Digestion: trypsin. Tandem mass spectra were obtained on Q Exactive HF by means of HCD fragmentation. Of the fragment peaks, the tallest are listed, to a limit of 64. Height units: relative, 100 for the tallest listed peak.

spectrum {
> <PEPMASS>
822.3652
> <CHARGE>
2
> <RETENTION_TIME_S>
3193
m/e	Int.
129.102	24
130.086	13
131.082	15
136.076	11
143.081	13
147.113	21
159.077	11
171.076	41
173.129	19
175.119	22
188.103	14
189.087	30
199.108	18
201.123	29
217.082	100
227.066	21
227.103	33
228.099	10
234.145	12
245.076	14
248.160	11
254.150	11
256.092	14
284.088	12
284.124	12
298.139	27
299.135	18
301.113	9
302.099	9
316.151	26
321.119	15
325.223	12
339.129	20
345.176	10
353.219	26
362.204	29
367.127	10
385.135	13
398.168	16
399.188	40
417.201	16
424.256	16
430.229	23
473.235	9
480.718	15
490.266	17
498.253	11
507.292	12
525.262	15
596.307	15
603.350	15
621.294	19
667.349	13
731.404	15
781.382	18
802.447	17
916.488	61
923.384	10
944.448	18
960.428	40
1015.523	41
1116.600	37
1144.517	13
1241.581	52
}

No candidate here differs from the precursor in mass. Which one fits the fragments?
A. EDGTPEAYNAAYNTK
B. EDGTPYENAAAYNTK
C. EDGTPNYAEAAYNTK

The answer is EDGTPEAYNAAYNTK, option A.

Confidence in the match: 0.99
Fragment matches:
ion	m/z
y1	147.11
y2	248.16
y3	362.20
y4	525.26
y5	596.31
y6	667.35
y7	781.38
y8	944.45
y10	1144.52
y11	1241.58
y11^2+	621.29
b2	245.08
b3	302.10
y1-H2O	129.10
y1-NH3	130.09
y3-NH3	345.18
b2-H2O	227.07
b3-H2O	284.09
b4-H2O	385.14
a2	217.08
int. PEA	298.14
int. TPEA	399.19
imm. Y	136.08